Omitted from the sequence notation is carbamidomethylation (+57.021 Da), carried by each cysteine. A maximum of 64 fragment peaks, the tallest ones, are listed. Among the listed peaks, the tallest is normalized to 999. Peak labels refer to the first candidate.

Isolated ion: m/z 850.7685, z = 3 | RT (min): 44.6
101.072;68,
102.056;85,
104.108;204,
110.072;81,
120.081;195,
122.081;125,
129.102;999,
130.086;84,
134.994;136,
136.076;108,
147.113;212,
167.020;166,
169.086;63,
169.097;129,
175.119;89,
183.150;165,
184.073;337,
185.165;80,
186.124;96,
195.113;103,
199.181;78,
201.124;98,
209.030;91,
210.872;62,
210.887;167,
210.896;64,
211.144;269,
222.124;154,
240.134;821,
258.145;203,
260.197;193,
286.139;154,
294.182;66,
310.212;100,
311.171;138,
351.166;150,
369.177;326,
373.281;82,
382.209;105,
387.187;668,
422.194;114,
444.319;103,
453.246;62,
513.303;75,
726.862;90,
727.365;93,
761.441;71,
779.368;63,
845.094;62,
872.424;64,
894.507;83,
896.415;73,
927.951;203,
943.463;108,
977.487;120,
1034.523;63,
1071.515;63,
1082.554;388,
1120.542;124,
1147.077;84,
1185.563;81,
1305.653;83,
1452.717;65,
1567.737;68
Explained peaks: 147.113 -> y(1), 260.197 -> y(2), 373.281 -> y(3), 444.319 -> y(4), 761.441 -> y(7), 1120.542 -> y(10), 1305.653 -> y(12), 1452.717 -> y(13), 726.862 -> y(13)(2+), 1567.737 -> y(14), 927.951 -> y(17)(2+), 977.487 -> y(18)(2+), 1082.554 -> y(20)(2+), 1147.077 -> y(21)(2+), 258.145 -> b(2), 387.187 -> b(3), 129.102 -> y(1)-H2O, 130.086 -> y(1)-NH3, 240.134 -> b(2)-H2O, 369.177 -> b(3)-H2O, 102.056 -> a(1), 845.094 -> p-NH3(3+), 183.150 -> int. PL-CO, 186.124 -> int. GK, 201.124 -> int. SI, 211.144 -> int. PL, 310.212 -> int. PLV, 120.081 -> immonium F, 727.365 -> y(13)(2+) iso1
Possible peptides:
- EKEPLVSSIDFGKDEDSTEALIK [near certain]
Mods: none | Chemical formula: C111H180N26O42 | Calculated monoisotopic mass: 2549.2748 Da | Share of listed intensity explained: 62% | Bonds covered: 13 of 22 | Residues whose order the peaks leave open: E1-K2, P4-L5, S7-I9, G12-K13, D14-D16, S17-E19

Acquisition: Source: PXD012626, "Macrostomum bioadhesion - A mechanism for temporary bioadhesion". The sample derives from Macrostomum lignano. Recorded for this sample: strain: DV1. Digestion was done with trypsin. Spectra from Q Exactive, fragmentation method HCD.